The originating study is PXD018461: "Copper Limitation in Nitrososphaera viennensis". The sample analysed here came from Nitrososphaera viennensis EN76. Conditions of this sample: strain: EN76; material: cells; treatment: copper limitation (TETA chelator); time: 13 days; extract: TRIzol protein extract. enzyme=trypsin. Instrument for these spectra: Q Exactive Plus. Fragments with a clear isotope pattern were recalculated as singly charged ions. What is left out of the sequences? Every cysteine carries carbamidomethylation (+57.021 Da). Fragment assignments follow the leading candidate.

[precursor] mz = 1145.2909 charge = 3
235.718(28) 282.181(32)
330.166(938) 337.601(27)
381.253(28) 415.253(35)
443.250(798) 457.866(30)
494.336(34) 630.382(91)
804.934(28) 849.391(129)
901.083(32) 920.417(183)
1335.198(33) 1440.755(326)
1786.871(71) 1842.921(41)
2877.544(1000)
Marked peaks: 282.181 is PLA internal; 330.166 is b3; 415.253 is a4; 443.250 is b4; 494.336 is PLAVL internal; 630.382 is y6
What it could be:
1. SEIIIPLAVLDELQAQASTNKEHGFVGLAEIK (confidence 60%)
2. other (confidence 40%)
Neutral mass: 3432.851 Da